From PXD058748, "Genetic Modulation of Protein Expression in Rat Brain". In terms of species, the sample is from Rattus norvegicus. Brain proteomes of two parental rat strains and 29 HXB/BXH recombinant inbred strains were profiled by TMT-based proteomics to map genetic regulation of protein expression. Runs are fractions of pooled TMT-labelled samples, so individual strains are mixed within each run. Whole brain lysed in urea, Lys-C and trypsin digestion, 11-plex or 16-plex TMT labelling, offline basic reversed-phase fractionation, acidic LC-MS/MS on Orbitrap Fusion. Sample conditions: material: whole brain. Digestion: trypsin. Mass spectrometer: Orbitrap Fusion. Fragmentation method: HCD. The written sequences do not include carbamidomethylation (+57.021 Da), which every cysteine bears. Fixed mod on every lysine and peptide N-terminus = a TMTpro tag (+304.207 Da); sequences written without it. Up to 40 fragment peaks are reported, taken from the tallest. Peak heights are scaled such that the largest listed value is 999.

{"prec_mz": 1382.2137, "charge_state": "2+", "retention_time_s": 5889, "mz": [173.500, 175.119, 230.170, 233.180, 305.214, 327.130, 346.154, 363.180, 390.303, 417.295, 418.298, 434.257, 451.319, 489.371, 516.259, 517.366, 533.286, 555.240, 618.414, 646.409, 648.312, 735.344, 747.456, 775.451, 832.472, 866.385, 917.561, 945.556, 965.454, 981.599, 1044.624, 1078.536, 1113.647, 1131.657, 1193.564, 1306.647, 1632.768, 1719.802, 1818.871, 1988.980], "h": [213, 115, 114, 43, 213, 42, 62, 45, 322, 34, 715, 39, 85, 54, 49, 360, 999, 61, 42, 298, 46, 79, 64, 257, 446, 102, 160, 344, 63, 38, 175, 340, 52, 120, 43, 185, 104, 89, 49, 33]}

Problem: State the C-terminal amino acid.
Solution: Residue: arginine (R).

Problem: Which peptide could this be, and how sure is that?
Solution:
1. LVEEGIVSPNDLDLVMSDGLGMR: 0.99

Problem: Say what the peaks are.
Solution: 175.119 (y1) | 305.214 (whole tag) | 327.130 (int PND) | 346.154 (y3-NH3) | 363.180 (y3) | 390.303 (a1) | 418.298 (b1) | 489.371 (a2) | 516.259 (y5-NH3) | 517.366 (b2) | 533.286 (y5) | 555.240 (int PNDLD) | 618.414 (a3) | 646.409 (b3) | 648.312 (y6) | 735.344 (y7) | 747.456 (a4) | 775.451 (b4) | 832.472 (b5) | 866.385 (y8) | 917.561 (a6) | 945.556 (b6) | 965.454 (y9) | 1044.624 (b7) | 1078.536 (y10) | 1113.647 (b8-H2O) | 1131.657 (b8) | 1193.564 (y11) | 1306.647 (y12) | 1632.768 (y15) | 1719.802 (y16) | 1818.871 (y17) | 1988.980 (y19)

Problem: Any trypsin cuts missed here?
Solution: None present.

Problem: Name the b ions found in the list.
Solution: b1, b2, b3, b4, b5, b6, b7 and b8.

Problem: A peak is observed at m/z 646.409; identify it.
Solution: Peak at m/z 646.409, assigned b3: the first 3 residues (LVE), charge 1+.